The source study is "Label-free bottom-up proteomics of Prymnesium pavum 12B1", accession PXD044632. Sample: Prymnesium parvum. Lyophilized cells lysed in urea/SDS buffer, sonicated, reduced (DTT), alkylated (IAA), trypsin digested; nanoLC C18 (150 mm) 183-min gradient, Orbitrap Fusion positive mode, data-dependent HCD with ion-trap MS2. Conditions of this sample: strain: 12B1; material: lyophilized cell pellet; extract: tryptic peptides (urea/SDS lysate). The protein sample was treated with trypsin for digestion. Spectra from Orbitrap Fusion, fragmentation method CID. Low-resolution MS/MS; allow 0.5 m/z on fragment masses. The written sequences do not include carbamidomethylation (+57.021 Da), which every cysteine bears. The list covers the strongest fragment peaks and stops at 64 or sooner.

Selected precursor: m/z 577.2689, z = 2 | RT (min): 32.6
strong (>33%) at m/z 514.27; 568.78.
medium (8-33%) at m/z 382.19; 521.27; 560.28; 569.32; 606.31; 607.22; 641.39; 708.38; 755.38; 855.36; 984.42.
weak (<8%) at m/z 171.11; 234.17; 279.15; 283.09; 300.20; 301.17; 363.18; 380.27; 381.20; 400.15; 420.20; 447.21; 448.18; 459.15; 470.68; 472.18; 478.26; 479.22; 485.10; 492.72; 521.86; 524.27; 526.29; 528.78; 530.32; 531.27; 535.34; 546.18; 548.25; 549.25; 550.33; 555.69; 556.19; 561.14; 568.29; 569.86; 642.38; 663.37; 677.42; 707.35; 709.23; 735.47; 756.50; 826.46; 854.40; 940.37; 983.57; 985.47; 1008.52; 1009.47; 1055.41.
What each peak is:
mz,ion
234.17,y2
363.18,y3
478.26,y4
549.25,y5
606.31,y6
707.35,y7
854.40,y8
171.11,b2
300.20,b3
447.21,b4
548.25,b5
530.32,b5-H2O
568.29,precursor-H2O(2+)
550.33,y5+i
Candidate: VAEFTGADESK, 0.99
Modifications: none
Bond coverage: 8 of 10
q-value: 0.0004
Protein's organism: Prymnesium parvum
Measured neutral mass: 1152.523 Da